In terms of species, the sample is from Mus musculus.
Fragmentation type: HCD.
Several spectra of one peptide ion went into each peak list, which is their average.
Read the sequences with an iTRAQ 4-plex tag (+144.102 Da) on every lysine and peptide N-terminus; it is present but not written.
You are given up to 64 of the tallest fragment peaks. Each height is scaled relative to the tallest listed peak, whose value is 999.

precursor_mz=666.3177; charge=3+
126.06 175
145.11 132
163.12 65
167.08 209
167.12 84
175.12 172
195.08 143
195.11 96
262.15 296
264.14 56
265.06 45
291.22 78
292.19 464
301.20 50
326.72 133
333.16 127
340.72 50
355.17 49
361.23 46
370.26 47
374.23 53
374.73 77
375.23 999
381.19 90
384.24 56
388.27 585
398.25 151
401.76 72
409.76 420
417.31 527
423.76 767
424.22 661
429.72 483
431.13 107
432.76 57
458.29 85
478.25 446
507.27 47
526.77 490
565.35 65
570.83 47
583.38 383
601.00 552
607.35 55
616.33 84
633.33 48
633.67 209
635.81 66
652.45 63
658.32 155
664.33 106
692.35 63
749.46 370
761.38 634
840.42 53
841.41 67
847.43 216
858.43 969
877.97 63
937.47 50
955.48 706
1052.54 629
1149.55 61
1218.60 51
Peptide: KPS(+79.97)PS(+79.97)PPPPTATESR
Confidence: 99%
Molecular formula: C75[13C]6H135N21[15N]2O31P2
Calculated monoisotopic mass: 1995.9312 Da
Share of listed intensity explained: 54%
Bonds covered: 8 of 14
From protein: SWI/SNF complex subunit SMARCC1 (Smarcc1, P97496)
Position in protein: 325-339
Organism: Mus musculus
Stretches of unproven order: P2-S5, T10-E13
Marked peaks: 145.11 = whole tag | 167.12 = int PP-CO | 175.12 = y1 | 195.11 = int PP | 262.15 = y2 | 265.06 = int PS(+79.97) | 292.19 = b3-H3PO4 2+ | 340.72 = b4-H3PO4 2+ | 381.19 = y7 2+ | 417.31 = b1 | 424.22 = b5-H3PO4 2+ | 429.72 = y8 2+ | 478.25 = y9 2+ | 526.77 = y10 2+ | 583.38 = b3-H3PO4 | 664.33 = y6 | 761.38 = y7 | 840.42 = y8-H2O | 841.41 = y8-NH3 | 847.43 = b5-H3PO4 | 858.43 = y8 | 937.47 = y9-H2O | 955.48 = y9 | 1052.54 = y10